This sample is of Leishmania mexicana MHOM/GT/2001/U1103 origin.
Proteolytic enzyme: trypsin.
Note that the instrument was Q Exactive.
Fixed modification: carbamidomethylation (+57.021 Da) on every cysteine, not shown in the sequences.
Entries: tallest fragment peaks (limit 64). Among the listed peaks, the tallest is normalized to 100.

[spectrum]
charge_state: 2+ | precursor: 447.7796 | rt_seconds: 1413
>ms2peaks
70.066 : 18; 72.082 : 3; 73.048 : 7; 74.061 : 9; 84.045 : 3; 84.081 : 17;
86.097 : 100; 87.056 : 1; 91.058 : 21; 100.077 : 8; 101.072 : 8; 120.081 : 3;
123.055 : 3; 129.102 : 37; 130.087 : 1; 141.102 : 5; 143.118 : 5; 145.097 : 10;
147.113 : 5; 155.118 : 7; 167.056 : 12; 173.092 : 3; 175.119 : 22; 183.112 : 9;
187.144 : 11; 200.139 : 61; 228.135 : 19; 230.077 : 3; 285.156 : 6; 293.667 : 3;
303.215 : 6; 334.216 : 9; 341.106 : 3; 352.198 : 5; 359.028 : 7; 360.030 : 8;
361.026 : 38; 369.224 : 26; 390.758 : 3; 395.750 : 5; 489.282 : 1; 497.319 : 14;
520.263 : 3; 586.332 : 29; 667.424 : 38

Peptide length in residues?
It has 8 residues.

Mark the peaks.
175.119 (y1) | 369.224 (y3) | 497.319 (y4) | 667.424 (y6) | 334.216 (y6^2) | 390.758 (y7^2) | 228.135 (b2) | 285.156 (b3) | 352.198 (y3-NH3) | 87.056 (a1) | 200.139 (a2) | 70.066 (P immonium) | 84.081 (K-NH3 immonium) | 86.097 (L/I immonium)

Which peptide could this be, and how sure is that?
#1 NIGIKPPR | high, 99%